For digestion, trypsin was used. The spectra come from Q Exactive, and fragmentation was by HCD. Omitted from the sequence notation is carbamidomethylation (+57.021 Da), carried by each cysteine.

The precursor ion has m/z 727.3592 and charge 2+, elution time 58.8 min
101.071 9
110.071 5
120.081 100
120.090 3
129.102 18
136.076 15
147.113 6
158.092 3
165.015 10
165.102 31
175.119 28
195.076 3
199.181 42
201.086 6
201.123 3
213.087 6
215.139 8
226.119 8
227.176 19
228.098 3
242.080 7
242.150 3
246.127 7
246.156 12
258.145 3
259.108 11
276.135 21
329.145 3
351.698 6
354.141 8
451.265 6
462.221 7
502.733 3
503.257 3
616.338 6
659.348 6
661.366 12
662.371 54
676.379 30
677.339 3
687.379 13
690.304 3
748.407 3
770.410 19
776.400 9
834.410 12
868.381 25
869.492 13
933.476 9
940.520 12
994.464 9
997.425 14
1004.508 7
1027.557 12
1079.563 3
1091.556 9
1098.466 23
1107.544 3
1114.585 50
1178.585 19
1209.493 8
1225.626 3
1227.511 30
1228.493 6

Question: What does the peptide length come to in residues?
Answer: Peptide length = 13 residues.

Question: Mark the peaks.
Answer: 175.119 y1; 246.156 y2; 503.257 y4; 616.338 y5; 687.379 y6; 834.410 y7; 933.476 y8; 1004.508 y9; 1091.556 y10; 1178.585 y11; 276.135 b2; 158.092 y1-NH3; 770.410 y7-CH4SO; 940.520 y9-CH4SO; 1027.557 y10-CH4SO; 1114.585 y11-CH4SO; 259.108 b2-NH3; 258.145 internal-SAV; 329.145 internal-QEA; 101.071 immonium Q; 120.081 immonium F

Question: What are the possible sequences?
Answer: FQSSAVM[+15.9949]ALQEAR, confident

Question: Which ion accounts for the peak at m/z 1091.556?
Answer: m/z 1091.556 is due to y10, that is, the last 10 residues (SAVMALQEAR), charge 1+.